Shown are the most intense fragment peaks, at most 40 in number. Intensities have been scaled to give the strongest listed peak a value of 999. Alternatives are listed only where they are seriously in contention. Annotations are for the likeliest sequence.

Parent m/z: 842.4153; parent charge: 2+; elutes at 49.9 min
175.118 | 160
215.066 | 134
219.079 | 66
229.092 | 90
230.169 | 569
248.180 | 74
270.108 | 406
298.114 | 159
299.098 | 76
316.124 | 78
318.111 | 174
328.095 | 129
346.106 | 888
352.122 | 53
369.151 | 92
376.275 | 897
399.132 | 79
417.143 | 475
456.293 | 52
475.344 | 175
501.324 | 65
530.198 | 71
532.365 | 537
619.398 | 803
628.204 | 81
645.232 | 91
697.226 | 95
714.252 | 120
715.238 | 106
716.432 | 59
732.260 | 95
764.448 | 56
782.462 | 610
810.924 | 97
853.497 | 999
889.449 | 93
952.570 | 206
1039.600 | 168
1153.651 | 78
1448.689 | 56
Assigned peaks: 376.275: y(1) +K(+229.16); 475.344: y(2) +V; 532.365: y(3) +G; 619.398: y(4) +S; 782.462: y(5) +Y; 853.497: y(6) +A; 952.570: y(7) +V; 1039.600: y(8) +S; 1153.651: y(9) +N; 215.066: b(2) +(+42.01)-GD; 346.106: b(3) +M; 417.143: b(4) +A; 645.232: b(6) +NN; 732.260: b(7) +S; 764.448: y(5)-H2O; 328.095: b(3)-H2O; 399.132: b(4)-H2O; 628.204: b(6)-NH3; 714.252: b(7)-H2O; 715.238: b(7)-NH3; 318.111: a(3); 229.092: int NN; 298.114: int NNS-H2O; 316.124: int NNS; 230.169: whole tag
Likeliest peptide: (+42.01)-GDMANNSVAYSGVK(+229.16)
Posterior probability: 0.99
Other possibilities: -
Theoretical neutral mass: 1682.8137 Da; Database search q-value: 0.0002; Neutral mass: 1682.816 Da; Residues whose order the peaks leave open: G1-D2

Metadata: Species in the dataset: Homo sapiens and Mus musculus. Experimental condition: method: TMT isobaric labelling, high pH reversed-phase fractionation, nanoLC-MS/MS DDA; fraction: fraction 7. The digesting enzyme was trypsin. Fragmentation by HCD.